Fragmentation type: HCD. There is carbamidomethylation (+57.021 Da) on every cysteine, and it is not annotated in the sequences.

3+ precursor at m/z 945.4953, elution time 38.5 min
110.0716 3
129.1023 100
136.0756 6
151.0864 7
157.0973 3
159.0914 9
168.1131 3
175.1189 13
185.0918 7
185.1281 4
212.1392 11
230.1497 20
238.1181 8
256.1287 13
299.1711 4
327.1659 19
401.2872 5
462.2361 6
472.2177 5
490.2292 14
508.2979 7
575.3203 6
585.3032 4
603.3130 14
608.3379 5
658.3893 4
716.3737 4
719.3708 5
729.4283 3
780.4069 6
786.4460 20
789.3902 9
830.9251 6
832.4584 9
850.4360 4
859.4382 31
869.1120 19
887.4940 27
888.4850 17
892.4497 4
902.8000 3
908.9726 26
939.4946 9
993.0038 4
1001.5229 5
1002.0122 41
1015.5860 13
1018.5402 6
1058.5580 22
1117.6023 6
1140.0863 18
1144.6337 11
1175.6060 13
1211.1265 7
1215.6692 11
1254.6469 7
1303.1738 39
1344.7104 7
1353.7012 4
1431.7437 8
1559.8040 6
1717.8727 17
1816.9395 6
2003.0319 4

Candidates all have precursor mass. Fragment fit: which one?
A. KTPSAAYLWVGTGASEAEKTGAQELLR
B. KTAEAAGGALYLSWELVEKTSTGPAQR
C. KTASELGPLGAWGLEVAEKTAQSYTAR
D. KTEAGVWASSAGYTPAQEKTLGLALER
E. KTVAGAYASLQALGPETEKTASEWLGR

A
b and y ions that find a matching peak: 35 for A, 5 for B, 4 for C, 6 for D and 4 for E.

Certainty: 99%
Identified fragments: 129.1023 is internal-VG-CO | 1002.0122 is y19(2+) | 1303.1738 is y25(2+) | 859.4382 is y17(2+) | 887.4940 is y8 | 908.9726 is y18(2+) | 1058.5580 is y20(2+) | 786.4460 is y7 | 230.1497 is b2 | 869.1120 is y25(3+) | 327.1659 is internal-PSAA | 1140.0863 is y21(2+) | 1717.8727 is y17 | 603.3130 is internal-PSAAYL | 490.2292 is internal-PSAAY | 1015.5860 is y9 | 175.1189 is y1 | 1175.6060 is y22(2+) | 256.1287 is internal-PSA | 212.1392 is b2-H2O | 1215.6692 is y11 | 1144.6337 is y10 | 832.4584 is b8 | 939.4946 is precursor-H2O(3+) | 159.0914 is W immonium | 1431.7437 is y13 | 238.1181 is internal-PSA-H2O | 1211.1265 is y23(2+) | 1254.6469 is y24(2+) | 508.2979 is y9(2+) | 1344.7104 is y12 | 185.0918 is internal-PS | 1018.5402 is b9 | 1117.6023 is b10 | 1559.8040 is y15 | 780.4069 is y15(2+) | 136.0756 is Y immonium | 1816.9395 is y18 | 830.9251 is y16(2+) | 608.3379 is y11(2+) | 719.3708 is b7 | 401.2872 is y3 | 716.3737 is y13(2+) | 1353.7012 is y26(2+) | 993.0038 is y19-H2O(2+) | 658.3893 is y5 | 850.4360 is y17-H2O(2+) | 2003.0319 is y19 | 157.0973 is internal-VG | 902.8000 is y26(3+) | 729.4283 is y6